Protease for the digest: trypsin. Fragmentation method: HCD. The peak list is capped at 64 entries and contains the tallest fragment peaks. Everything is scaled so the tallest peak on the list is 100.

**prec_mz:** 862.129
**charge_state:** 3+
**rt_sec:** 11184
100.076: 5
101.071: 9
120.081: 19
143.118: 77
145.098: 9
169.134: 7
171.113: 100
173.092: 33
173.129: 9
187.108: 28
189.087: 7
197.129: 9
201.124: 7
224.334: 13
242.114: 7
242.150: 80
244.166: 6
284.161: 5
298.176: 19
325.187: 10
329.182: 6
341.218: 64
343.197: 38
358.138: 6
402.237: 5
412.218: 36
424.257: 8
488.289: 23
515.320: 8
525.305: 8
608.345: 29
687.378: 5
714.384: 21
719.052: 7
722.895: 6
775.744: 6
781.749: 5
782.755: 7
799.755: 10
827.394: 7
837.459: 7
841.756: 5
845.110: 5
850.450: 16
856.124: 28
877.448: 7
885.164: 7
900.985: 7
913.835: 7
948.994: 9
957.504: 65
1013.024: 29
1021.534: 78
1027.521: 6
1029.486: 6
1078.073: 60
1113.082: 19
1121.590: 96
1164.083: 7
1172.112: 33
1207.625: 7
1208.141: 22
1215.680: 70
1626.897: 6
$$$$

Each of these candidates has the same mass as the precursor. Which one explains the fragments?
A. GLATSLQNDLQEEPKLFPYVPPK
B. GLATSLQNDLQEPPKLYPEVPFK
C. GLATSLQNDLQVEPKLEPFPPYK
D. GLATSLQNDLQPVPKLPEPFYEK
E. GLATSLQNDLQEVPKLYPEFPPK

E

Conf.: 0.99
Ions assigned: y2 244.17 | y3 341.22 | y4 488.29 | y6 714.38 | y7 877.45 | y10 1215.68 | y10++ 608.35 | y16++ 957.50 | y17++ 1021.53 | y18++ 1078.07 | y19++ 1121.59 | y20++ 1172.11 | y20+++ 781.75 | y21++ 1207.63 | b2 171.11 | b3 242.15 | b4 343.20 | y16-NH3++ 948.99 | y17-NH3++ 1013.02 | y19-NH3++ 1113.08 | b4-H2O 325.19 | b5-H2O 412.22 | b6-H2O 525.31 | a2 143.12 | precursor-H2O+++ 856.12 | internal AT-CO 145.10 | internal VP-CO 169.13 | internal AT 173.09 | internal SL-CO 173.13 | internal TS 189.09 | internal VP 197.13 | internal SL 201.12 | internal SLQ 329.18 | internal QND 358.14 | Imm-Q 101.07 | Imm-F 120.08